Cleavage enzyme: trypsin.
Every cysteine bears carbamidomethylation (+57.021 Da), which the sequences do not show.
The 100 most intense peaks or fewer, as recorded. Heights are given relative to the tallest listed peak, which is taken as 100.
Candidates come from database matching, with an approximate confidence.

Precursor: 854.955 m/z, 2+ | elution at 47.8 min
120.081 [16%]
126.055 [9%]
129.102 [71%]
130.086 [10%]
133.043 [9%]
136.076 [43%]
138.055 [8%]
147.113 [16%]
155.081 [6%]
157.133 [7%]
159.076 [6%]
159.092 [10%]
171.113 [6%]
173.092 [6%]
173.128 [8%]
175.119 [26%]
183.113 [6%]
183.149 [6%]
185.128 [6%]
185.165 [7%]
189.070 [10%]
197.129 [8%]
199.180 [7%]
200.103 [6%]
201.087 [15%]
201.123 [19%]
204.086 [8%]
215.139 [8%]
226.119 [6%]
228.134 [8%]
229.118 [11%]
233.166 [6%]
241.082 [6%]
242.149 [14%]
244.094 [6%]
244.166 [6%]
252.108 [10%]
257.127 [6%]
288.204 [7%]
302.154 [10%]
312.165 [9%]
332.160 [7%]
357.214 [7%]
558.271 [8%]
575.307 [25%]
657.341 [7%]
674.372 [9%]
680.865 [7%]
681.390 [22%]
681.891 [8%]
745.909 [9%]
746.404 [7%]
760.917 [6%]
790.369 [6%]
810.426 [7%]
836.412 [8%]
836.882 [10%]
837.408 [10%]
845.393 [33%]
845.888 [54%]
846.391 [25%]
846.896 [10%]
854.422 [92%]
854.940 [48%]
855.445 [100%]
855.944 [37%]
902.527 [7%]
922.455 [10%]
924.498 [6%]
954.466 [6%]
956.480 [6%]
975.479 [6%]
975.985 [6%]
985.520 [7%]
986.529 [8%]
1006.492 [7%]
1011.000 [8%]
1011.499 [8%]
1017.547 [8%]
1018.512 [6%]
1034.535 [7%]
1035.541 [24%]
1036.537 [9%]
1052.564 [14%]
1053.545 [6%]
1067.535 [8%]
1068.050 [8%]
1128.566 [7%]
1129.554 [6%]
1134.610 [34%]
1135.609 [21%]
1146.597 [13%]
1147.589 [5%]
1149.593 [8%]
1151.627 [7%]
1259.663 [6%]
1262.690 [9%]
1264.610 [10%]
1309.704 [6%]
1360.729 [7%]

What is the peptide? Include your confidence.
GMIQQVQHLVKVEEA, 0.99

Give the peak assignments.
y5	575.307
y6 +V	674.372
y8 +HL	924.498
y9 +Q	1052.564
y10 +V	1151.627
y13^2+ +IQQ	760.917
b2 +GM	189.070
b3 +I	302.154
b5 +QQ	558.271
b6 +V	657.341
b8 +QH	922.455
b9 +L	1035.541
b10 +V	1134.610
b11 +K	1262.690
b12^2+ +V	681.390
b13^2+ +E	745.909
b14^2+ +E	810.426
y2-H2O	201.087
b9-H2O	1017.547
b9-NH3	1018.512
KVE internal	357.214
b12^2+ isotope	681.891
b9 isotope	1036.537
b10 isotope	1135.609

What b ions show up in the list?
b2, b3, b5, b6, b8, b9, b10, b11, b12, b13 and b14.

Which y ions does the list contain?
y5, y6, y8, y9, y10 and y13.

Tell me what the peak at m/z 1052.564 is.
The ion y9 gives the peak at m/z 1052.564; it corresponds to the last 9 residues (QHLVKVEEA), charge 1+.

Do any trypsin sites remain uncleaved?
1; cleavage was missed after K11.